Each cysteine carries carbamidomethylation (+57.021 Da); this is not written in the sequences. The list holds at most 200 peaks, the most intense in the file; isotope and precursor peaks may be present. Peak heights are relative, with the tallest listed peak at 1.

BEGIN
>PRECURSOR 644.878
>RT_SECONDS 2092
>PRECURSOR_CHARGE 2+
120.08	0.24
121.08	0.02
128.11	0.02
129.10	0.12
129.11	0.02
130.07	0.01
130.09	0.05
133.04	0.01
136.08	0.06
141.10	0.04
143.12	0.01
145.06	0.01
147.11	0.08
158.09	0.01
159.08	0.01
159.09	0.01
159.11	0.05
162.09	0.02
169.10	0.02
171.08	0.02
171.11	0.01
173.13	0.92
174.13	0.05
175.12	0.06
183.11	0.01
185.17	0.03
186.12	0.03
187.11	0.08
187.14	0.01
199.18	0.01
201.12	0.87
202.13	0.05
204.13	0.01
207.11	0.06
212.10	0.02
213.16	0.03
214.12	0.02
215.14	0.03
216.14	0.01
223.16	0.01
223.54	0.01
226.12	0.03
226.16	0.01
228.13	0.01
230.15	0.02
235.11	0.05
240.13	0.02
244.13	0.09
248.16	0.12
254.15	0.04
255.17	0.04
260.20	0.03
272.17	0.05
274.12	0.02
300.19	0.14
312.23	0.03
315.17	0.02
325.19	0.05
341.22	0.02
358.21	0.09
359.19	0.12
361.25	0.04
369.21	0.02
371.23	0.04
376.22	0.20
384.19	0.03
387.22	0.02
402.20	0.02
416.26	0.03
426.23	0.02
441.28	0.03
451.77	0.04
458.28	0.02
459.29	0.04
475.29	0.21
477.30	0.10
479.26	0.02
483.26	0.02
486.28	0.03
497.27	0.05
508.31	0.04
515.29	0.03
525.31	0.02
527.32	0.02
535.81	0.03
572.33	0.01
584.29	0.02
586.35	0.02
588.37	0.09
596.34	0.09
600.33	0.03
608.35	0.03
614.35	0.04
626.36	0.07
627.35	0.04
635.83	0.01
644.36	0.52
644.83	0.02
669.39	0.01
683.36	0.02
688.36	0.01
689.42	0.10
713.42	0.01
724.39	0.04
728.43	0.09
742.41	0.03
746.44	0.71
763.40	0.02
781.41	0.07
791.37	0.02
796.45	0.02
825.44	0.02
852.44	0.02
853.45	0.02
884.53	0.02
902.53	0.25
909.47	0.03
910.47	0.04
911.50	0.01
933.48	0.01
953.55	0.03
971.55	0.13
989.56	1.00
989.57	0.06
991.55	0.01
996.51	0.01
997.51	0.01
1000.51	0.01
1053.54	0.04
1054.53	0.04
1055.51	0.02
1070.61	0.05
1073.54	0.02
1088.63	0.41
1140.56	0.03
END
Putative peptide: SLVSK(fo)GTLVQTK [good, 90%]
Chemical formula: C56H101N15O19
Theoretical neutral mass: 1287.7398 Da
Cleavages seen: 10 of 11
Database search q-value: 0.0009
Order not shown by the fragments: S1-L2
Labelled peaks: 129.10 (y1-H2O); 130.09 (y1-NH3); 147.11 (y1); 159.08 (int. GT); 159.11 (int. VS-CO); 169.10 (int. VS-H2O); 173.13 (a2); 174.13 (a2+i); 183.11 (b2-H2O); 185.17 (int. LV-CO); 186.12 (int. K(fo)G-CO); 187.11 (int. VS); 187.14 (int. TL-CO); 201.12 (b2); 202.13 (b2+i); 213.16 (int. LV); 214.12 (int. K(fo)G); 215.14 (int. TL); 216.14 (int. SK(fo)-CO); 226.12 (int. SK(fo)-H2O); 228.13 (int. VQ); 230.15 (y2-H2O); 244.13 (int. SK(fo)); 248.16 (y2); 300.19 (b3); 315.17 (int. K(fo)GT); 358.21 (y3-H2O); 359.19 (y3-NH3); 369.21 (b4-H2O); 371.23 (int. GTLV); 376.22 (y3); 387.22 (b4); 402.20 (int. SK(fo)GT); 451.77 (y8^2); 475.29 (y4); 486.28 (y9-H2O^2); 535.81 (y10-H2O^2); 588.37 (y5); 600.33 (b6); 689.42 (y6); 728.43 (y7-H2O); 746.44 (y7); 796.45 (b8-H2O); 902.53 (y8); 971.55 (y9-H2O); 989.56 (y9); 1070.61 (y10-H2O); 1088.63 (y10)

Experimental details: The sample comes from Homo sapiens. The sample: material: laser-microdissected glomeruli (FFPE kidney biopsy). The peptides come from proteins digested with trypsin.